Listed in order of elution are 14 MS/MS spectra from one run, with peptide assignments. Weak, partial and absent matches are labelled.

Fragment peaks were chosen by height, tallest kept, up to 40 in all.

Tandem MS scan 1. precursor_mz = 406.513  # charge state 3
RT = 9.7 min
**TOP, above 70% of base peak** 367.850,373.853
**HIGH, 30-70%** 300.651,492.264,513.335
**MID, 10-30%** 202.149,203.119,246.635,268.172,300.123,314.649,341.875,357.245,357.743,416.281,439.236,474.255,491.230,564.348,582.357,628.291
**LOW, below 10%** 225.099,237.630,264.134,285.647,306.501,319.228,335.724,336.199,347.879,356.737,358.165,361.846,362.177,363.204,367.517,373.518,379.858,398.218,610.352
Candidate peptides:
#1 SDR(+6.02)GS(+79.97)HSHSR(+6.02) - uncertain
#2 S(+79.97)DR(+6.02)GSHSHSR(+6.02) - outside chance
Peaks accounted for for the first candidate: {"203.119": "y3^2", "237.630": "y4-H2O^2", "246.635": "y4^2", "268.172": "y2", "314.649": "b6-H3PO4^2", "358.165": "b7-H3PO4^2", "373.853": "prec-H3PO4^3", "474.255": "y4-H2O", "491.230": "b5-H3PO4", "492.264": "y4", "628.291": "b6-H3PO4"}

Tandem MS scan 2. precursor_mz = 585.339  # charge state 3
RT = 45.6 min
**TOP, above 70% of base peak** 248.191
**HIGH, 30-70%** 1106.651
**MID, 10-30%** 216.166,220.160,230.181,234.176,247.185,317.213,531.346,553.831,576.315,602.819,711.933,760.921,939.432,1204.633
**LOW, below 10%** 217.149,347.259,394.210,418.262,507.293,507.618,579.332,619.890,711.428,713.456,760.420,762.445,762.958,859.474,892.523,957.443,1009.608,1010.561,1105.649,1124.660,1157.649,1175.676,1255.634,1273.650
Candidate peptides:
#1 K(+4.03)TPSK(+4.03)PPAQLS(+79.97)PSVPK(+4.03) - secure
Formula: C75H117[2H]12N20O25P; Intensity explained: 78%; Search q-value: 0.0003; Organism: Homo sapiens
Peaks accounted for: {"216.166": "b2-H2O", "217.149": "b2-NH3", "220.160": "int SK(+4.03)", "230.181": "y2-H2O", "234.176": "b2", "248.191": "y2", "317.213": "int PSK(+4.03)", "347.259": "y3", "394.210": "int PPAQ", "418.262": "b4", "507.293": "int PPAQL", "507.618": "y14^3", "531.346": "y5", "553.831": "y11-H3PO4^2", "579.332": "prec-H2O^3", "602.819": "y11^2", "619.890": "y12-H3PO4^2", "711.933": "y14-H3PO4^2", "713.456": "y7-H3PO4", "760.921": "y14^2", "1009.608": "y10-H3PO4", "1106.651": "y11-H3PO4", "1204.633": "y11"}

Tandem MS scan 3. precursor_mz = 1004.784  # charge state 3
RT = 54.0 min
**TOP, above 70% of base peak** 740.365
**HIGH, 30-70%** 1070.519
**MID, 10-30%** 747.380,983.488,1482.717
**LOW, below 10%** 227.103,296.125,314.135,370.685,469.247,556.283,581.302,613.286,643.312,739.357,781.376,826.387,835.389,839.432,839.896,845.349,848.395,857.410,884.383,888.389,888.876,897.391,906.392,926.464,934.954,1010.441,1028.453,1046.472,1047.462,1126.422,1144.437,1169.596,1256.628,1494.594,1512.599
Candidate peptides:
#1 EDK(+4.03)S(+79.97)PSEESAPTTSPESVSGSVPSSGSSGR(+6.02) - uncertain
#2 EDK(+4.03)SPSEES(+79.97)APTTSPESVSGSVPSSGSSGR(+6.02) - outside chance
#3 EDK(+4.03)SPS(+79.97)EESAPTTSPESVSGSVPSSGSSGR(+6.02) - outside chance
Organism: Homo sapiens
Peaks accounted for for the first candidate: {"227.103": "int PE", "296.125": "int PSE-H2O", "314.135": "int PSE", "370.685": "y8^2", "469.247": "y5", "556.283": "y6", "613.286": "int PTTSPE", "643.312": "y7", "740.365": "y8", "839.432": "y9", "888.389": "b8-H3PO4", "926.464": "y10", "934.954": "y20^2", "983.488": "y11", "1070.519": "y12", "1126.422": "b10-H2O", "1144.437": "b10", "1169.596": "y13", "1256.628": "y14", "1482.717": "y16", "1512.599": "b14-H2O"}

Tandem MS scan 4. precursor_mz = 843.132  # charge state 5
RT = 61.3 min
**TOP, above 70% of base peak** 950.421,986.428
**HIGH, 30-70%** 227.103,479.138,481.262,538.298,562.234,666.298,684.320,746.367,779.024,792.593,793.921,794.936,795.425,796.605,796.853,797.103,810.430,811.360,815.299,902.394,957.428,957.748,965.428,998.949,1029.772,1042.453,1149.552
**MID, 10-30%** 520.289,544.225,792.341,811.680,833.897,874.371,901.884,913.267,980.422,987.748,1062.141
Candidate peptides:
#1 MS(+79.97)PTYSS(+79.97)DPESSDYGHVQSPPSC(+57.02)TSPHQM(+15.99)YVDHYR(+6.02) - outside chance
#2 MS(+79.97)PTYSSDPESS(+79.97)DYGHVQSPPSC(+57.02)TSPHQM(+15.99)YVDHYR(+6.02) - outside chance
#3 MS(+79.97)PTYSSDPES(+79.97)SDYGHVQSPPSC(+57.02)TSPHQM(+15.99)YVDHYR(+6.02) - outside chance
#4 MS(+79.97)PTYS(+79.97)SDPESSDYGHVQSPPSC(+57.02)TSPHQM(+15.99)YVDHYR(+6.02) - outside chance
Peaks accounted for for the first candidate: {"479.138": "b4-H2O", "481.262": "y3", "562.234": "b5-H3PO4", "666.298": "y16^3", "684.320": "y10^2", "901.884": "y14^2", "950.421": "y15^2", "957.428": "y24^3", "986.428": "y25^3", "998.949": "y16^2", "1042.453": "y17^2"}

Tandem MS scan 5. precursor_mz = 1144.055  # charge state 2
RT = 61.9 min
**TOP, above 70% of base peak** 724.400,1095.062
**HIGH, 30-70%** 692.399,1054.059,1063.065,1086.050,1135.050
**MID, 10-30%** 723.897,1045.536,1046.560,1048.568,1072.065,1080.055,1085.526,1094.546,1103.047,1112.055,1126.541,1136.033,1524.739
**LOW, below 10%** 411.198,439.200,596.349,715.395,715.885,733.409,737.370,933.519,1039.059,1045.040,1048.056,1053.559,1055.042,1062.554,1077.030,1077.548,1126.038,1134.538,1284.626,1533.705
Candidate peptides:
#1 ELAGNTSS(+79.97)PPLSPGR(+6.02)PSPM(+15.99)QR(+6.02) - uncertain
#2 ELAGNTSSPPLS(+79.97)PGR(+6.02)PSPM(+15.99)QR(+6.02) - outside chance
#3 ELAGNTS(+79.97)SPPLSPGR(+6.02)PSPM(+15.99)QR(+6.02) - outside chance
Peaks accounted for for the first candidate: {"439.200": "y3-NH3", "692.399": "y13-CH4SO^2", "715.395": "y13-H2O^2", "715.885": "y13-NH3^2", "724.400": "y13^2", "737.370": "y6", "1053.559": "y9", "1095.062": "prec-H3PO4^2", "1112.055": "prec-CH4SO^2", "1135.050": "prec-H2O^2", "1533.705": "b15-NH3"}

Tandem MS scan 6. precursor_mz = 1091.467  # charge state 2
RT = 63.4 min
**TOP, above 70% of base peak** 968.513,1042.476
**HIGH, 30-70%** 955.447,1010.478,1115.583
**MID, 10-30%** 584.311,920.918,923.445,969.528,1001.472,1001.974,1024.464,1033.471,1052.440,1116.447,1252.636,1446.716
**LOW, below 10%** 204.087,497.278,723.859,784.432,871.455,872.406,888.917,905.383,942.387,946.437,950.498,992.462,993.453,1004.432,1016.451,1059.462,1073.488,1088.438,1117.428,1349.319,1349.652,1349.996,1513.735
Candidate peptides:
#1 SSPS(+79.97)TENM(+15.99)HFPSSISSQTR(+6.02) - probable
Formula: C79[13C]6H135N26O37PS; Intensity explained: 56%; Organism: Homo sapiens
Peaks accounted for: {"497.278": "y4", "584.311": "y5", "784.432": "y7", "871.455": "y8", "872.406": "y15^2", "950.498": "y9-H2O", "955.447": "y17-H3PO4^2", "968.513": "y9", "1004.432": "y17^2", "1042.476": "prec-H3PO4^2", "1059.462": "prec-CH4SO^2", "1115.583": "y10", "1116.447": "b10-H3PO4", "1252.636": "y11", "1513.735": "y13"}

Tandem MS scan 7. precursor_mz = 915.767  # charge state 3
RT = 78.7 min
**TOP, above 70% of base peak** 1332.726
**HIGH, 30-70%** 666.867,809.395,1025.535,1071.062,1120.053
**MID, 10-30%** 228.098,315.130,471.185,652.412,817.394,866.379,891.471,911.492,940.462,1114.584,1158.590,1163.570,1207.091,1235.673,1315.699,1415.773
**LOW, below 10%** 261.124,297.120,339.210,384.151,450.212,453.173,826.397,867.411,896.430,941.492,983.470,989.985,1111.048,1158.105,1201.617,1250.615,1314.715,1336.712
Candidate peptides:
#1 GSTSSSPYVAAS(+79.97)HTPPINGSDSILGTR(+6.02) - uncertain
#2 GSTSSSPYVAASHT(+79.97)PPINGSDSILGTR(+6.02) - outside chance
Organism: Homo sapiens
Peaks accounted for for the first candidate: {"228.098": "b3-H2O", "261.124": "int PY", "315.130": "b4-H2O", "339.210": "y3", "652.412": "y6", "666.867": "y13^2", "891.471": "y18-H3PO4^2", "896.430": "y17-NH3^2", "911.492": "y9", "940.462": "y18^2", "989.985": "y19^2", "1025.535": "y10", "1071.062": "y21-H3PO4^2", "1111.048": "y21-H2O^2", "1114.584": "y22-H3PO4^2", "1120.053": "y21^2", "1158.105": "y23-H3PO4^2", "1163.570": "y22^2", "1201.617": "y24-H3PO4^2", "1207.091": "y23^2", "1235.673": "y12", "1314.715": "y13-H2O", "1315.699": "y13-NH3", "1332.726": "y13", "1415.773": "y14-H2O"}

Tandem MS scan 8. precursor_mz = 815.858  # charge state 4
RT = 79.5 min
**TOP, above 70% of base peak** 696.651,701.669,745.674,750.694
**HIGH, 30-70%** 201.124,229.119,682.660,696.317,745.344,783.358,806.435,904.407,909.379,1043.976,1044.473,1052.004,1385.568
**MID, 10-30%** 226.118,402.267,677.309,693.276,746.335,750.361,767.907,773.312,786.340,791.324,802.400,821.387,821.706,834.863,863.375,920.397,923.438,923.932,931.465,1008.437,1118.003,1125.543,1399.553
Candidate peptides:
#1 R(+6.02)C(+57.02)SS(+79.97)TLLPGAYENGPEEGTFVC(+57.02)AEHC(+57.02)AR(+6.02) - uncertain
#2 R(+6.02)C(+57.02)S(+79.97)STLLPGAYENGPEEGTFVC(+57.02)AEHC(+57.02)AR(+6.02) - outside chance
#3 R(+6.02)C(+57.02)SST(+79.97)LLPGAYENGPEEGTFVC(+57.02)AEHC(+57.02)AR(+6.02) - outside chance
Organism: Homo sapiens
Peaks accounted for for the first candidate: {"773.312": "b6-H2O", "786.340": "y13^2", "791.324": "b6", "806.435": "b7-H3PO4", "834.863": "y14^2", "863.375": "y15^2", "904.407": "b7", "909.379": "y7", "920.397": "y16^2", "1008.437": "y8"}

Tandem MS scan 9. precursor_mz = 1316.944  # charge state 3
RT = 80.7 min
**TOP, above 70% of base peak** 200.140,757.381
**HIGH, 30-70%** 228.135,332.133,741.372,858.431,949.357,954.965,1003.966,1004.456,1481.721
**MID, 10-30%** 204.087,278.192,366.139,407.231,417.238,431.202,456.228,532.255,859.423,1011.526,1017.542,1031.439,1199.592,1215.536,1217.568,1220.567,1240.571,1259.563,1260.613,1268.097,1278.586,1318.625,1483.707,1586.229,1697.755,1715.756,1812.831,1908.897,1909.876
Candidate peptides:
#1 QVPVMQGTGMQGASIQGGSQPGGFS(+79.97)PGQNQVTPQDHEK(+4.03) - uncertain
Peaks accounted for: {"200.140": "a2", "228.135": "b2", "407.231": "b4-NH3", "417.238": "y3", "456.228": "int PVMQ", "741.372": "y13^2", "757.381": "y6", "858.431": "y7", "954.965": "y18-H3PO4^2", "1003.966": "y18^2", "1199.592": "y10", "1481.721": "y13", "1697.755": "y33^2", "1812.831": "y35^2", "1908.897": "y18-H3PO4"}

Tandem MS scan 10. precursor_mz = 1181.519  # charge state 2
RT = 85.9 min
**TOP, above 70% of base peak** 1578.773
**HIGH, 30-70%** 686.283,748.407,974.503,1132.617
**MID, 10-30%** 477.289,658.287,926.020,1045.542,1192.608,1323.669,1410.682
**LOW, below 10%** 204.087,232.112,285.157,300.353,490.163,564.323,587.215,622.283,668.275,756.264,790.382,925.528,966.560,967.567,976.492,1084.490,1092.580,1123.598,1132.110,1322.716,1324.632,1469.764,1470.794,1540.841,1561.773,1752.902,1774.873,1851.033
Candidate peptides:
#1 SAM(+15.99)DS(+79.97)PVPASMFAPEPSSPGAAR(+6.02) - uncertain
#2 S(+79.97)AM(+15.99)DSPVPASMFAPEPSSPGAAR(+6.02) - uncertain
Organism: Homo sapiens
Peaks accounted for for the first candidate: {"477.289": "y5", "490.163": "b5-H3PO4", "564.323": "y6", "587.215": "b6-H3PO4", "686.283": "b7-H3PO4", "748.407": "y8", "974.503": "y10", "1045.542": "y11", "1192.608": "y12", "1410.682": "y14", "1578.773": "y16"}

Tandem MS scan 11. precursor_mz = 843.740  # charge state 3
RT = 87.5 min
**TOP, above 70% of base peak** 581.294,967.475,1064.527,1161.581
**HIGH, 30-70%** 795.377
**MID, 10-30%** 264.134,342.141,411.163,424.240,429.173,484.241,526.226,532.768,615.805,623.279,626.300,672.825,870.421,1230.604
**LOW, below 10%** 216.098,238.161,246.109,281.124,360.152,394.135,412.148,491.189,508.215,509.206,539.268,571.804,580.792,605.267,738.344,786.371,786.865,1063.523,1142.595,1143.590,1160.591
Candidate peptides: no confident match

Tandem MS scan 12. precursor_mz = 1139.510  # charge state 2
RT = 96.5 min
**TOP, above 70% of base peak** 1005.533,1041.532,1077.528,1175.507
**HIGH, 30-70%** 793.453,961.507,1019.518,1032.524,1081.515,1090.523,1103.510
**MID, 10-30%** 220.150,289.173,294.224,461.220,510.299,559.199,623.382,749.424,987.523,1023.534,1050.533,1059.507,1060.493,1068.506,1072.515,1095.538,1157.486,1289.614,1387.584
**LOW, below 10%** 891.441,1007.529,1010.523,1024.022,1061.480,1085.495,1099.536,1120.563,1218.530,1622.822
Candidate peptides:
#1 R(+6.02)GS(+79.97)GDTSSLIDPDTS(+79.97)LSELR(+6.02) - favoured
#2 R(+6.02)GS(+79.97)GDTSSLIDPDT(+79.97)SLSELR(+6.02) - outside chance
Organism: Homo sapiens
Peaks accounted for for the first candidate: {"220.150": "b2", "289.173": "b3-H3PO4", "294.224": "y2", "461.220": "b5-H3PO4", "510.299": "y4", "559.199": "b5", "623.382": "y5", "793.453": "y7-H3PO4", "1005.533": "y9-H3PO4", "1077.528": "b11-H3PO4", "1085.495": "y9-H2O", "1090.523": "prec-H3PO4^2", "1103.510": "y9", "1120.563": "y10-H3PO4", "1157.486": "b11-H2O", "1175.507": "b11", "1218.530": "y10", "1289.614": "b13-H3PO4", "1387.584": "b13"}

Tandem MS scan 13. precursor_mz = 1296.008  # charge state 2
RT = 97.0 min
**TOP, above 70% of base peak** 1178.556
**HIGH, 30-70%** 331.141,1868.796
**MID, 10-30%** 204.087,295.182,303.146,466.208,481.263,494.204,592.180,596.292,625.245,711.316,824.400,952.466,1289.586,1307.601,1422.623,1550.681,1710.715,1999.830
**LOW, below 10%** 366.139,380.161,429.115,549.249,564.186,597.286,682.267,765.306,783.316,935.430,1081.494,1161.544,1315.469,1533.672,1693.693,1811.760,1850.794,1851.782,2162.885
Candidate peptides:
#1 NS(+79.97)FYMGTC(+57.02)QDEPEQLDDWNR(+6.02) - secure
Formula: C99[13C]6H150N29O42PS2; Intensity explained: 87%; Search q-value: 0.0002; Organism: Homo sapiens
Peaks accounted for: {"295.182": "y2", "331.141": "b3-H3PO4", "429.115": "b3", "481.263": "y3", "494.204": "b4-H3PO4", "564.186": "a4", "592.180": "b4", "596.292": "y4", "625.245": "b5-H3PO4", "682.267": "b6-H3PO4", "711.316": "y5", "783.316": "b7-H3PO4", "824.400": "y6", "935.430": "y7-NH3", "952.466": "y7", "1081.494": "y8", "1178.556": "y9", "1289.586": "y10-H2O", "1307.601": "y10", "1315.469": "b11-H3PO4", "1422.623": "y11", "1533.672": "y12-NH3", "1550.681": "y12", "1693.693": "y13-NH3", "1710.715": "y13", "1811.760": "y14", "1850.794": "y15-H2O", "1851.782": "y15-H2O+i", "1868.796": "y15", "1999.830": "y16", "2162.885": "y17"}

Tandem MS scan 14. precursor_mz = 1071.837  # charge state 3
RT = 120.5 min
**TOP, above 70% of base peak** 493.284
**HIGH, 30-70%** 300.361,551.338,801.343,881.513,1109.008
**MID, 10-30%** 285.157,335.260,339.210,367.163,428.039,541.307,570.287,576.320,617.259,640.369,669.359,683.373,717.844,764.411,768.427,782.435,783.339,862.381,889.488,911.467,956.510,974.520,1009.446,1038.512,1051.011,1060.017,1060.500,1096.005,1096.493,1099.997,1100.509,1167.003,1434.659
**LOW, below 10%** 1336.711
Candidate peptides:
#1 VVLGDGVQLPPGDYSTT(+79.97)PGGTLFSTT(+79.97)PGGTR(+6.02) - uncertain
#2 VVLGDGVQLPPGDYS(+79.97)TTPGGTLFSTT(+79.97)PGGTR(+6.02) - outside chance
#3 VVLGDGVQLPPGDYST(+79.97)TPGGTLFSTT(+79.97)PGGTR(+6.02) - outside chance
Peaks accounted for for the first candidate: {"285.157": "int GVQ", "339.210": "y3", "367.163": "int PPGD", "493.284": "y5", "541.307": "b6", "576.320": "y6-H3PO4", "617.259": "int PPGDYS", "640.369": "b7", "717.844": "y14^2", "764.411": "y8-H3PO4", "768.427": "b8", "862.381": "y8", "881.513": "b9", "911.467": "y9-H3PO4", "1009.446": "y9", "1167.003": "y22^2", "1336.711": "y14-H3PO4"}

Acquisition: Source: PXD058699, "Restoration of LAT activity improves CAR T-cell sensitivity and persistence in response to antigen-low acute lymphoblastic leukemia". Organism(s): Homo sapiens. The sample: strain: Jurkat (CD22BBz CAR clone) co-incubated with NALM6; material: cells; time: 15 min co-incubation; extract: phosphopeptides (TiO2 and Fe-NTA enrichment); fraction: high pH fraction 11. Digested with trypsin. Instrument = Q Exactive HF-X; fragmentation = HCD.